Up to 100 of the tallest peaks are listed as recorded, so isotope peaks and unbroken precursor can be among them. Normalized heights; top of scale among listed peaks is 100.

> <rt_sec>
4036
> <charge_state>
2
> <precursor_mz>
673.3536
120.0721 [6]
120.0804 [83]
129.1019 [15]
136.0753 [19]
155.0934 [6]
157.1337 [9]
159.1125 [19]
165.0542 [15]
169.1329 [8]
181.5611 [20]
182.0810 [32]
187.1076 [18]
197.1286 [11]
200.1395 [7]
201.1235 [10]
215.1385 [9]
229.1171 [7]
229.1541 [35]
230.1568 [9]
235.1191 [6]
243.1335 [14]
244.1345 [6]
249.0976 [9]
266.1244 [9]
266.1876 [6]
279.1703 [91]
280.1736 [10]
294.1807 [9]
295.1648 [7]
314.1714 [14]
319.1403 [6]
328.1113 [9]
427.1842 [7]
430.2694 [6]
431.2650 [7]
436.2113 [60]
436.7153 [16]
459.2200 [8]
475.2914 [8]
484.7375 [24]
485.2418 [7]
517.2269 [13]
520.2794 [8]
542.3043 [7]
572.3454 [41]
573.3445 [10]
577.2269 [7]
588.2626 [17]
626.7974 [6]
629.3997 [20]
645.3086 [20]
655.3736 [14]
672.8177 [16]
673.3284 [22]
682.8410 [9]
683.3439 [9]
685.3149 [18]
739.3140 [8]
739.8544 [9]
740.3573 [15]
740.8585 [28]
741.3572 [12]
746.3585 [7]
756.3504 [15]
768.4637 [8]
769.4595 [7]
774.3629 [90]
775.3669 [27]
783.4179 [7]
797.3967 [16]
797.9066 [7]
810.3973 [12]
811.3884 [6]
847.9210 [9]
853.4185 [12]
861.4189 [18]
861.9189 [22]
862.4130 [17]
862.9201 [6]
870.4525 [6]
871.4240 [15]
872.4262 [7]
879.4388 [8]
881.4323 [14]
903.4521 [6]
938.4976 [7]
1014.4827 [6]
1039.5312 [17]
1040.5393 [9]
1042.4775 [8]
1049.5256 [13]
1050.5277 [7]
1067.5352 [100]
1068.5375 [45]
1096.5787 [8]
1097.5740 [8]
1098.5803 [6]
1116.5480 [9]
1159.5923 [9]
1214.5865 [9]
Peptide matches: {"SVAKGSDEPPVFL": "firm, 99%"}
Mods: none
Error: +0.1 ppm
Explained intensity: 46%
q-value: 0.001
From protein: Cytosol aminopeptidase (LAP3, P28838)
Position in protein: 250-262
Organism: Homo sapiens
Neutral mass: 1344.693 Da
Order not fixed by the main ion series: S1-V2, A3-G5, S6-E8, F12-L13
Peaks accounted for: 279.1703: y2 +FL, 475.2914: y4 +PV, 572.3454: y5 +P, 903.4521: y8 +SDE, 1159.5923: y11 +AKG, 187.1076: b2 +SV, 774.3629: b8, 436.2113: b9^2+ +P, 484.7375: b10^2+ +P, 1067.5352: b11 +V, 756.3504: b8-H2O, 1049.5256: b11-H2O, 159.1125: a2, 169.1329: int. PV-CO, 197.1286: int. PV, 200.1395: int. AK, 294.1807: int. PPV, 120.0804: immonium F, 280.1736: y2 isotope, 436.7153: b9^2+ isotope, 485.2418: b10^2+ isotope, 573.3445: y5 isotope, 775.3669: b8 isotope, 1050.5277: b11-H2O isotope, 1068.5375: b11 isotope

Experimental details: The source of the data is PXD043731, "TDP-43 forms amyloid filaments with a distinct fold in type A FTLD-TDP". Sample: Homo sapiens. Protein cleavage by chymotrypsin. Fragmentation by HCD; spectra measured on Orbitrap Eclipse.